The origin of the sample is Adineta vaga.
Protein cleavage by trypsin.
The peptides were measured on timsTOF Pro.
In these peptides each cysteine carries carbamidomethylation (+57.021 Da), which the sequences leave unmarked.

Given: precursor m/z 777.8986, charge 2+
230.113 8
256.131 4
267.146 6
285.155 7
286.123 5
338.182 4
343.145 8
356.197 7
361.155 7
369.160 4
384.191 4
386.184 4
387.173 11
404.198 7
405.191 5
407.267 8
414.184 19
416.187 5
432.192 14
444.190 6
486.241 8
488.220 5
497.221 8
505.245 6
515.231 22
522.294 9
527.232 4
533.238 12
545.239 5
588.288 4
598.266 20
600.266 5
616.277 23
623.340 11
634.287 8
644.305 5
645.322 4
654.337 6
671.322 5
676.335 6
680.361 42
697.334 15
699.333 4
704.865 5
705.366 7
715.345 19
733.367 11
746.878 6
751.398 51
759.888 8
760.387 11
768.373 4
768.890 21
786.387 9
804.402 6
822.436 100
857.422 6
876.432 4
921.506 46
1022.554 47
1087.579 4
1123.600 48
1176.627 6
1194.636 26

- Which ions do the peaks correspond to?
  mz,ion
230.11,b3
343.15,b4-H2O
361.16,b4
404.20,a5
407.27,y3
414.18,b5-H2O
432.19,b5
505.25,a6
515.23,b6-H2O
522.29,y4
533.24,b6
616.28,b7-H2O
623.34,y5
634.29,b7
654.34,y13-H2O²⁺
680.36,y6
704.87,y14-H2O²⁺
705.37,y14-H2O²⁺ M+1
715.35,b8-H2O
751.40,y7
768.89,prec-H2O²⁺
786.39,b9-H2O
822.44,y8
857.42,b10-H2O
921.51,y9
1022.55,y10
1123.60,y11
1176.63,y12-H2O
1194.64,y12

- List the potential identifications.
  AGTMATTVAAGTDFLK
Estimated probability: 99%
Next best: -

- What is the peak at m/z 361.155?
  m/z 361.155 corresponds to b4, i.e. the first 4 residues (AGTM), charge 1+.

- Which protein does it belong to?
  Uncharacterized protein (EDS130_LOCUS11806, A0A816DAJ4, Adineta ricciae), residues 16 to 31 (not unique: other genes encoding it, 1).

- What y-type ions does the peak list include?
  y3, y4, y5, y6, y7, y8, y9, y10, y11 and y12.